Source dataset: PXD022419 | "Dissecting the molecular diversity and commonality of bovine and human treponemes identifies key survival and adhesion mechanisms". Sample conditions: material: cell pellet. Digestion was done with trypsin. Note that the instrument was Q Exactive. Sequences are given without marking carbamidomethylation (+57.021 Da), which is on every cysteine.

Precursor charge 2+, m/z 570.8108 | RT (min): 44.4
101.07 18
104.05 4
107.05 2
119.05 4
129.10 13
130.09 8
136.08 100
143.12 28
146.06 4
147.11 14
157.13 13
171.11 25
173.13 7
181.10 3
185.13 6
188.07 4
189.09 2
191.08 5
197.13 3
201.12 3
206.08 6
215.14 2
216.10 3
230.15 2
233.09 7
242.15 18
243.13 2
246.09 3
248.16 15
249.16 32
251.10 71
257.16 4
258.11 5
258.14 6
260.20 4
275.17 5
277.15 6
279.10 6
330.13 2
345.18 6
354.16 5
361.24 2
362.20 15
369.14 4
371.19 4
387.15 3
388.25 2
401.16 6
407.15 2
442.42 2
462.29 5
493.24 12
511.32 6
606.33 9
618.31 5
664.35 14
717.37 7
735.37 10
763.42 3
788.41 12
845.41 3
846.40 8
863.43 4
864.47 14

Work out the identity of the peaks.
136.08 is Y immonium, 249.16 is a2, 864.47 is y8, 147.11 is y1, 664.35 is y6, 129.10 is y1-H2O, 130.09 is y1-NH3, 277.15 is b2, 462.29 is y4, 260.20 is y2, 763.42 is y7, 361.24 is y3

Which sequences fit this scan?
YLTVSDTTLK
Assignment confidence: 99%
Runners-up: -
Another precursor seems to contribute: DYQELMNTK, 2+, precursor 571.26. Ions: 248.16 is y2, 279.10 is b2, 362.20 is y3, 407.15 is b3, 493.24 is y4, 606.33 is y5, 735.37 is y6, 863.43 is y7